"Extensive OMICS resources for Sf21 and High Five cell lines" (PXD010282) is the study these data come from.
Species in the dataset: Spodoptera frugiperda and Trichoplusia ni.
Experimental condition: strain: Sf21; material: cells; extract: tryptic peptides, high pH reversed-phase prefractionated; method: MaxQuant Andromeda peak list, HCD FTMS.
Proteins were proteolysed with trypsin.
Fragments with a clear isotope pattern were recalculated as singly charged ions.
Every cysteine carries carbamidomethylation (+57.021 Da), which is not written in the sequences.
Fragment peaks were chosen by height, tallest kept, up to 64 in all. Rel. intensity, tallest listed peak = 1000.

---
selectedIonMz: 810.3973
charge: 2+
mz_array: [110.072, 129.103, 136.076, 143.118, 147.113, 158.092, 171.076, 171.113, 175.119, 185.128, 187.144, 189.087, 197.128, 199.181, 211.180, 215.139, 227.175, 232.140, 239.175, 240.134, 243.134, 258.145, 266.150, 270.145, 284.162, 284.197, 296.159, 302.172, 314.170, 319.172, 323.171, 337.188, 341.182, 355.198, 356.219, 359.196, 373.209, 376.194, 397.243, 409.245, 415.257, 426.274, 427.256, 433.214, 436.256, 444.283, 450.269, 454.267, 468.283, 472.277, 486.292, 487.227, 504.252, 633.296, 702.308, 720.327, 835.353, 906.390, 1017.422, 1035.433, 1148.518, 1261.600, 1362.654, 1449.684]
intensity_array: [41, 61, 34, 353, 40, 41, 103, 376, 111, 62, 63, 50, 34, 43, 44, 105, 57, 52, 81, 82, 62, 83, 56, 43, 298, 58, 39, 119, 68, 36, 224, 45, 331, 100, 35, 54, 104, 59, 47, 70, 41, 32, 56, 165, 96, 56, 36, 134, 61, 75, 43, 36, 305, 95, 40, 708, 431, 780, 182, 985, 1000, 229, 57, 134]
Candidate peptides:
* AVSTLLEADSEAGGSGR - 99%
PTMs: none
Formula: C65H110N20O28
Mass error: +0.1 ppm
Precursor neutral mass: 1618.780 Da
Peak annotations: 175.119 = y1 +R, 232.140 = y2 +G, 319.172 = y3 +S, 376.194 = y4 +G, 433.214 = y5 +G, 504.252 = y6 +A, 633.296 = y7 +E, 720.327 = y8 +S, 835.353 = y9 +D, 906.390 = y10 +A, 1035.433 = y11 +E, 1148.518 = y12 +L, 1261.600 = y13 +L, 1362.654 = y14 +T, 1449.684 = y15 +S, 171.113 = b2 +AV, 258.145 = b3 +S, 359.196 = b4 +T, 472.277 = b5 +L, 158.092 = y1-NH3, 487.227 = y6-NH3, 1017.422 = y11-H2O, 240.134 = b3-H2O, 341.182 = b4-H2O, 454.267 = b5-H2O, 143.118 = a2, 444.283 = a5, 171.076 = int ST-H2O, 187.144 = int TL-CO, 189.087 = int ST, 197.128 = int TL-H2O, 199.181 = int LL-CO, 215.139 = int TL, 227.175 = int LL, 243.134 = int LE, 284.162 = int STL-H2O, 296.159 = int LEA-H2O, 302.172 = int STL, 314.170 = int LEA, 356.219 = int LLE, 415.257 = int STLL, 427.256 = int LLEA